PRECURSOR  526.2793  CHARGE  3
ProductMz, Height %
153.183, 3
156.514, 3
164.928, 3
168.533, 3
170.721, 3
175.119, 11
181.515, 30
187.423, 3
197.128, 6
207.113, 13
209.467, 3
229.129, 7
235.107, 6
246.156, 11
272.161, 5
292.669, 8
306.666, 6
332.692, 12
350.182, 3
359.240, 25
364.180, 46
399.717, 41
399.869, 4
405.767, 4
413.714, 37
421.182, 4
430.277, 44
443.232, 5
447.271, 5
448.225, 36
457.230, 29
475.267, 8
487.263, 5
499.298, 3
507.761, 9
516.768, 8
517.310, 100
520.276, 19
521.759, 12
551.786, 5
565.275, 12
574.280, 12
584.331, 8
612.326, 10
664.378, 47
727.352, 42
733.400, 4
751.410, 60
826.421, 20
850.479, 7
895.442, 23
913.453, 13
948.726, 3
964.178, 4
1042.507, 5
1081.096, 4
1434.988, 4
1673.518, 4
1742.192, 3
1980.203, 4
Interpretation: (pyro)-QLLHHDVSFSALAR (confidence 0.99)
Mods: cyclisation to pyroglutamate on the N-terminus
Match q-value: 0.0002
Organism: Chlamydomonas reinhardtii
Precursor neutral mass: 1575.816 Da
Residues the ladder does not order: L2-H4
Explained peaks:
517.310,y(5)
751.410,y(7)
664.378,y(6)
364.180,b(6)²⁺
430.277,y(4)
727.352,b(6)
413.714,b(7)²⁺
448.225,b(8)-H2O²⁺
457.230,b(8)²⁺
359.240,y(3)
895.442,b(8)-H2O
826.421,b(7)
520.276,prec-H2O³⁺
913.453,b(8)
207.113,b(2)-H2O
332.692,y(6)²⁺
565.275,b(10)-H2O²⁺
521.759,b(9)-H2O²⁺
574.280,b(10)²⁺
246.156,y(2)
175.119,y(1)
612.326,b(5)
475.267,b(4)
584.331,a(5)
850.479,y(8)
229.129,y(2)-NH3
306.666,b(5)²⁺
197.128,a(2)
235.107,internal SF
551.786,y(10)²⁺
447.271,a(4)
1042.507,b(9)-H2O
272.161,internal SAL
733.400,y(13)²⁺
499.298,y(5)-H2O

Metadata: Sample origin: Chlamydomonas reinhardtii. Sample conditions: strain: CC-4422 (dhc1b-3, mt+); genotype: dhc1b-3 temperature-sensitive dynein-2 heavy chain mutant; material: cilia; treatment: 34 °C for 10 hours, in situ DSSO cross-linking; medium: Tris-acetate-phosphate (TAP); extract: DSSO cross-linked peptides, size exclusion chromatography fraction; fraction: SEC C4. Proteolysis: trypsin. Recorded on Orbitrap Eclipse.